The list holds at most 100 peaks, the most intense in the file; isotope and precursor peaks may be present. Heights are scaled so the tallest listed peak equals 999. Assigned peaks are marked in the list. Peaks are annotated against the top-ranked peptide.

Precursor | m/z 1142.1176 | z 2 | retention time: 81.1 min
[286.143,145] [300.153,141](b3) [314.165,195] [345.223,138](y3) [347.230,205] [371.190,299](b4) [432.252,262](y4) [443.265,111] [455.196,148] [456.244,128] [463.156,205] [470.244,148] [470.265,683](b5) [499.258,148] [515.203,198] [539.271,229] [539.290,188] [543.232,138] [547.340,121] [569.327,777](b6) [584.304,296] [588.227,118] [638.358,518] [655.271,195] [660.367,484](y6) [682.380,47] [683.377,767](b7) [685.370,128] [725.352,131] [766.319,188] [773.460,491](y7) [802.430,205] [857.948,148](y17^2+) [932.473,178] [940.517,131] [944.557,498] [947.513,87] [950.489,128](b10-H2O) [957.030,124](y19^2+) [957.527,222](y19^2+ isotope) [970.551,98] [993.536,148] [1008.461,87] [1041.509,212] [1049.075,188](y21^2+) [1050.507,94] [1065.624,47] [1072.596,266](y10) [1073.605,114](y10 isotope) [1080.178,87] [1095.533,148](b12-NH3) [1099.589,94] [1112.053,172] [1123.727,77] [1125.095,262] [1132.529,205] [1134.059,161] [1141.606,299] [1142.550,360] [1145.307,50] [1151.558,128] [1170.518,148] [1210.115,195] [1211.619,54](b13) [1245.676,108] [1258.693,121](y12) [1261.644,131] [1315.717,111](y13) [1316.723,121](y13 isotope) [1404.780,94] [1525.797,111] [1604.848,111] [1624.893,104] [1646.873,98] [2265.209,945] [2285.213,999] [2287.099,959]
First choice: DAIAVVNPTSGSVEGILDLSGLR, probability 99%
Share of listed intensity explained: 33%
Backbone bonds with an ion: 13 of 22
Protein's organism: Flavobacterium johnsoniae
Precursor neutral mass: 2282.221 Da
Order not fixed by the main ion series: D1-A2, P8-S10, S12-V13, E14-I16, D18-L19, G21-R23

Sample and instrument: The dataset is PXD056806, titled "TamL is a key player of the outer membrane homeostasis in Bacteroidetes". The sample was prepared from Flavobacterium johnsoniae. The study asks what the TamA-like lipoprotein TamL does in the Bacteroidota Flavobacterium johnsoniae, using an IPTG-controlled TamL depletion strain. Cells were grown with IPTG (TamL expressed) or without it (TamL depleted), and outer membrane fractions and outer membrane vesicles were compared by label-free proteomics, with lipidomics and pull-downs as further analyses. The sample: medium: CYE medium. Proteins were subjected to digestion with trypsin. MS used: timsTOF Pro.